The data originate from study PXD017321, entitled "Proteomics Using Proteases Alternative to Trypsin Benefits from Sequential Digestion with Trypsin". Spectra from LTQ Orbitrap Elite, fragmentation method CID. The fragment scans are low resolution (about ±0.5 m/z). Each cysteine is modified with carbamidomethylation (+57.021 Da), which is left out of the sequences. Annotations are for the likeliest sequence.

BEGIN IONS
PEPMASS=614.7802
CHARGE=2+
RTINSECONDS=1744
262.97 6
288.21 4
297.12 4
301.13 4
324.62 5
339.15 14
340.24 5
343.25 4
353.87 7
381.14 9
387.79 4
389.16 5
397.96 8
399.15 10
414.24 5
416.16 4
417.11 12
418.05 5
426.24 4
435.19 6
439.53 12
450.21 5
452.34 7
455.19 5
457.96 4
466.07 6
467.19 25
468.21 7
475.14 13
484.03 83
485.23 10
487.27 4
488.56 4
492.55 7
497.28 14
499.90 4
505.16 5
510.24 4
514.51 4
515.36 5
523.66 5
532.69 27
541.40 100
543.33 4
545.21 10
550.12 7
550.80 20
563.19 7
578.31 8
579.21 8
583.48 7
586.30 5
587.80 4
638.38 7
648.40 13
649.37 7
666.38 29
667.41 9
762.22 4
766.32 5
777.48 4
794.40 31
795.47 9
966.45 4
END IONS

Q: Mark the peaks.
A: 262.97 y2 +DE, 435.19 y4 +GD, 563.19 y5 +Q, 762.22 y7 +KA, 339.15 b3 +(pyro)-QAR, 467.19 b4 +Q, 666.38 b6 +KA, 794.40 b7 +Q, 966.45 b9 +GD, 484.03 b9²⁺, 541.40 b10²⁺ +D, 417.11 y4-H2O, 545.21 y5-H2O, 450.21 b4-NH3, 578.31 b5-NH3, 648.40 b6-H2O, 777.48 b7-NH3, 418.05 y4-H2O 13C, 468.21 b4 13C, 667.41 b6 13C, 795.47 b7 13C

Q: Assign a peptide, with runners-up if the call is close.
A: (pyro)-QARQKAQGDDE
Posterior probability: 0.99

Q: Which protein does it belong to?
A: Lysine--tRNA ligase, cytoplasmic (krs1, Q9UUE6), residues 519 to 529.

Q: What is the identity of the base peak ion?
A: That peak, m/z 541.40, is b10²⁺: the first 10 residues (QARQKAQGDD), charge 2+.

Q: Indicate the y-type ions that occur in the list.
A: y2, y4, y5 and y7.